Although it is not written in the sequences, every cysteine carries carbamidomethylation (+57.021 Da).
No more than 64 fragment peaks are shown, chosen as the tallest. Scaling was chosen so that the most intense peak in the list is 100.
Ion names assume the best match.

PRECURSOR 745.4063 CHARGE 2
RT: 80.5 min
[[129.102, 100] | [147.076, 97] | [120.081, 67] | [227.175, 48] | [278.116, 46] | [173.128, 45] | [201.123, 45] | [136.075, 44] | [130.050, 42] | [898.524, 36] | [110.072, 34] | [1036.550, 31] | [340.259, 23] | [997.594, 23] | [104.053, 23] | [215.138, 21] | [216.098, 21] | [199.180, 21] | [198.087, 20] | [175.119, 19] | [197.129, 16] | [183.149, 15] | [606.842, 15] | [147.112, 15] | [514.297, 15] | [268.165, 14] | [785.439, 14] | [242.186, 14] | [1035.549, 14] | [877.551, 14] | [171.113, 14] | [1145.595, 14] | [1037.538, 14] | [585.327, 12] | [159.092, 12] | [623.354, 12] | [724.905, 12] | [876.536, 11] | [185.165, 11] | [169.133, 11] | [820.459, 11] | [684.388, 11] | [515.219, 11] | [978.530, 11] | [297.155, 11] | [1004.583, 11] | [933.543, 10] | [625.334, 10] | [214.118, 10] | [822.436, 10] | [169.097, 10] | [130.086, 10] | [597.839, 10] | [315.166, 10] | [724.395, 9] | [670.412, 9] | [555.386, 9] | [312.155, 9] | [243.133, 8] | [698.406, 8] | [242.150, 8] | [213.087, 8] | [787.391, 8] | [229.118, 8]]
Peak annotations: 104.053 [Imm-M], 130.050 [y1-NH3], 147.076 [y1], 173.128 [a2], 201.123 [b2], 278.116 [y2], 297.155 [int(VNT-H2O)], 315.166 [int(VNT)], 555.386 [b5], 597.839 [b11-H2O^2], 606.842 [b11^2], 670.412 [b6], 785.439 [b7], 898.524 [b8], 997.594 [b9]
Call: SILKIDDIVNTMQ
Reliability: 90%
PTMs: none
Chemical formula: C64H112N16O22S
Theoretical neutral mass: 1488.7858 Da
Error: +8.2 ppm
Cleavages seen: 8 of 12
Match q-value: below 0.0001
Organism: Nasonia vitripennis
Residues whose order the peaks leave open: S1-I2, L3-I5, N10-T11

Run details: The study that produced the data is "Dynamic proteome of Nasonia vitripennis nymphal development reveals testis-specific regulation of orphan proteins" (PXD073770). Species: Nasonia vitripennis. The protein sample was treated with trypsin for digestion. Analysis was carried out on Q Exactive HF.